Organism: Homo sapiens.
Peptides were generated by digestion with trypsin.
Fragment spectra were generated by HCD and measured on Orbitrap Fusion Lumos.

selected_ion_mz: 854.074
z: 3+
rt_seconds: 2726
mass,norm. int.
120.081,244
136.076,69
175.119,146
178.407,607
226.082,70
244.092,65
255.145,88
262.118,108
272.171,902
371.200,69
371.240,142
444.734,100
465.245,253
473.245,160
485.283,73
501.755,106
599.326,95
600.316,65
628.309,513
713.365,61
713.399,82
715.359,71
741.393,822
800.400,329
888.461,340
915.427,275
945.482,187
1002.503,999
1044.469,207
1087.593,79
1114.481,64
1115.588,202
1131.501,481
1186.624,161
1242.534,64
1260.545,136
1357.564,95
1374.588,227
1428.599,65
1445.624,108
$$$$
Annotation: y1+ +R at 175.119 | y2+ +P at 272.171 | y3+ +V at 371.240 | y4+ +N at 485.283 | y5+ +N at 599.326 | y6+ +N at 713.365 | y7+ +S at 800.400 | y8+ +D at 915.427 | y9+ +E at 1044.469 | y10+ +S at 1131.501 | y11+ +E at 1260.545 | y12+ +N at 1374.588 | y13+ +A at 1445.624 | b1+ +(+304.21)-C(+57.02) at 465.245 | b2+ +Y at 628.309 | b3+ +L at 741.393 | b4+ +F at 888.461 | b5+ +G at 945.482 | b6+ +G at 1002.503 | b7+ +L at 1115.588 | b8+ +A at 1186.624 | y2-NH3+ at 255.145 | y10-NH3+ at 1114.481 | y11-H2O+ at 1242.534 | y12-NH3+ at 1357.564 | y13-NH3+ at 1428.599 | a2+ at 600.316 | a3+ at 713.399 | a7+ at 1087.593 | int. NE-H2O at 226.082 | int. NE at 244.092 | int. FGG at 262.118 | imm. F at 120.081 | imm. Y at 136.076
Candidates, best first:
  (+304.21)-C(+57.02)YLFGGLANESEDSNNNVPR | firm, 99%
PTMs: a TMTpro tag on the N-terminus and carbamidomethylation on C1
Intensity explained: 88%
Backbone bonds with an ion: 19 of 19
Source protein: Host cell factor 2 (HCFC2, Q9Y5Z7)
Position in protein: 139-158
Residues whose order the peaks leave open: none